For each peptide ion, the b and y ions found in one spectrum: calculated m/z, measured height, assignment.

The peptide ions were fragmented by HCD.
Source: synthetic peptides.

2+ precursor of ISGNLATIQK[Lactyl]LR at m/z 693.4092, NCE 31
175.119 34 y1
201.123 23 b2
258.145 5 b3
288.203 11 y2
372.188 33 b4
415.758 3 y6++
485.272 10 b5
488.319 12 y3
556.309 4 b6
593.351 1 y10++
606.353 1 b11++
616.378 31 y4
636.867 2 y11++
657.357 1 b7
729.462 25 y5
770.441 1 b8
830.509 80 y6
901.547 100 y7
1014.631 14 y8
1128.674 6 y9
1185.695 12 y10
1272.727 16 y11

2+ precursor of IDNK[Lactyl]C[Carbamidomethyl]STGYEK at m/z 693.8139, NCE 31
147.113 100 y1
229.118 48 b2
276.155 73 y2
299.148 1 y5++
343.161 19 b3
395.674 7 b6++
422.679 8 y7++
439.219 10 y3
496.240 36 y4
543.277 26 b4
597.288 17 y5
637.272 3 y10++
684.320 58 y6
1111.472 1 b9

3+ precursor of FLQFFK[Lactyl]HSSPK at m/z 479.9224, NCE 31
147.113 57 y1
244.166 100 y2
261.160 56 b2
278.148 13 y5++
331.198 36 y3
378.206 21 y6++
389.218 23 b3
418.230 37 y4
451.740 43 y7++
525.274 62 y8++
555.289 66 y5
589.304 39 y9++
645.846 16 y10++
755.405 63 y6
902.473 69 y7
1049.542 51 y8

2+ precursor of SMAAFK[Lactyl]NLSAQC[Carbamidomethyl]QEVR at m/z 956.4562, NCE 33
175.119 100 y1
219.080 58 b2
274.187 29 y2
290.117 91 b3
361.154 40 b4
403.230 23 y3
508.222 14 b5

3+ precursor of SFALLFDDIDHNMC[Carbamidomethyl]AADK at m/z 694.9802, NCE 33
147.113 28 y1
235.108 100 b2
262.140 33 y2
306.145 86 b3
333.177 20 y3
404.214 9 y4
419.229 16 b4
473.697 5 y8++
531.211 7 y9++
564.245 14 y5
587.753 10 y10++
645.266 17 y11++
695.285 10 y6
702.780 23 y12++
776.314 52 y13++
809.328 22 y7
832.856 38 y14++
889.398 13 y15++
924.916 15 y16++
946.387 35 y8
1061.414 29 y9
1174.498 11 y10
1289.525 9 y11
1404.552 17 y12
1551.620 12 y13